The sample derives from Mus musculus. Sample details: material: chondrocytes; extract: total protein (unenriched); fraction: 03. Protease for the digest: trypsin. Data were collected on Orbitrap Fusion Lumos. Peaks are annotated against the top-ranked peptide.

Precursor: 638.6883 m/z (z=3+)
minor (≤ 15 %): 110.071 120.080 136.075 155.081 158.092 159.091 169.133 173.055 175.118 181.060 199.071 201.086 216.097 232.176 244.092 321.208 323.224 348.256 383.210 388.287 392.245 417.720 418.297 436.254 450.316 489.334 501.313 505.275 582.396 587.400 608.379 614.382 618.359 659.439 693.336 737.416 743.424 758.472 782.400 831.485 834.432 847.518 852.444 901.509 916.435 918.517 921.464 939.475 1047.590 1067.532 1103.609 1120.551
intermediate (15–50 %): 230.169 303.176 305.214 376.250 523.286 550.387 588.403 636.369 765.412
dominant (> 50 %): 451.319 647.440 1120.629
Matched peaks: 201.086: AE internal, 216.097: SQ internal, 305.214: intact tag, 436.254: b1, 451.319: y1, 505.275: b2-H2O, 523.286: b2, 550.387: y2, 608.379: a3, 618.359: b3-H2O, 636.369: b3, 647.440: y3, 737.416: a4, 758.472: y4-H2O, 765.412: b4, 834.432: b5-H2O, 847.518: y5, 852.444: b5, 921.464: b6-H2O, 939.475: b6, 1067.532: b7, 1120.551: b8-H2O
Interpretation: (+304.21)-MSLESSQAEPVK(+304.21) (prob. 99%)
Molecular formula: C70[13C]14H142N16[15N]4O27S
Matched intensity: 50%
Bond coverage: 10 of 11
Organism: Mus musculus
Order not shown by the fragments: A8-E9
Another precursor seems to contribute: (+304.21)-AIVAGDQNVEYK(+304.21) (3+), giving 489.334: b2, 588.403: b3, 614.382: y2, 659.439: b4, 743.424: y3, 831.485: b6